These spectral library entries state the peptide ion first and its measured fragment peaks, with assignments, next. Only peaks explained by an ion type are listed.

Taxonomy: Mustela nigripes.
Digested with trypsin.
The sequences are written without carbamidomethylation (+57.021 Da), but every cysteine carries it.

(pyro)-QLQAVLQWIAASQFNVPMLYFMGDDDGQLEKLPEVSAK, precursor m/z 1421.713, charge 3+
(171.1131,41) "AV internal"
(216.0977,41) "SQ internal"
(229.0989,43) "PM internal"
(242.1505,54) "LQ internal"
(262.1178,53) "FN internal"
(305.1808,125) "y3"
(342.1823,59) "PML internal"
(353.1800,530) "b3"
(404.2491,75) "y4"
(424.2173,999) "b4"
(428.2276,85) "LQW internal"
(495.2926,168) "a5"
(505.2433,64) "PMLY internal"
(523.2853,976) "b5"
(612.3520,47) "y11-H2O²⁺"
(630.3447,507) "y6"
(636.3696,434) "b6"
(652.3150,44) "PMLYF internal"
(743.4251,136) "y7"
(764.4285,109) "b7"
(871.5187,82) "y8"
(950.5096,396) "b8"
(1000.5493,48) "y9"
(1063.5831,71) "b9"
(1071.4941,71) "y19²⁺"
(1113.6327,41) "y10"
(1134.6230,49) "b10"
(1242.1025,189) "y22²⁺"
(1298.7139,187) "y12"
(1413.7543,74) "y13"
(1528.7748,68) "y14"
(1700.8491,117) "y16"
(1831.8640,65) "y17"
(1979.9448,93) "b35²⁺"
(2141.9917,85) "y19"
(2466.1858,44) "y22-NH3"
(2483.1467,224) "y22"
Certainty: near certain, 99%

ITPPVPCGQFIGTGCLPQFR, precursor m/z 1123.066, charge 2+
(171.1124,17) "IG internal"
(175.1187,46) "y1"
(187.1440,20) "a2"
(195.1126,68) "PP internal"
(197.1281,36) "b2-H2O"
(199.1073,11) "TP internal"
(215.1394,15) "b2"
(226.1183,12) "PQ internal"
(258.0891,29) "PC internal"
(294.1804,393) "b3-H2O"
(296.1575,14) "TPP internal"
(315.1113,11) "PCG internal"
(391.2352,16) "b4-H2O"
(395.2281,19) "TPPV internal"
(409.2428,15) "b4"
(443.1691,38) "PCGQ internal"
(490.3026,13) "b5-H2O"
(508.3109,22) "b5"
(530.2741,31) "y4-NH3"
(547.2972,118) "y4"
(551.2664,15) "PPVPC internal"
(590.2379,32) "PCGQF internal"
(660.3839,20) "y5"
(703.3208,35) "PCGQFI internal"
(820.4127,12) "y6"
(860.4086,13) "y7-NH3"
(860.9034,18) "y15-NH3²⁺"
(869.4121,178) "y15²⁺"
(877.4333,45) "y7"
(918.9483,16) "y16²⁺"
(967.4699,27) "y17²⁺"
(978.4811,33) "y8"
(1007.4929,36) "y18-NH3²⁺"
(1015.9994,999) "y18²⁺"
(1035.5007,186) "y9"
(1148.5844,78) "y10"
(1295.6539,83) "y11"
(1423.7123,24) "y12"
(1480.7366,64) "y13"
(1640.7656,40) "y14"
(1737.8254,642) "y15"
(1836.8987,40) "y16"
(1933.9462,84) "y17"
(2030.9915,23) "y18"
Certainty: near certain, 99%

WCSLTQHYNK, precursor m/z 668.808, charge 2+
(261.1558,349) "y2"
(319.1197,438) "a2"
(347.1151,285) "b2"
(424.2150,401) "y3"
(561.2757,584) "y4"
(790.3696,374) "y6"
(990.4880,999) "y8"
(1150.5333,337) "y9"
Certainty: near certain, 99%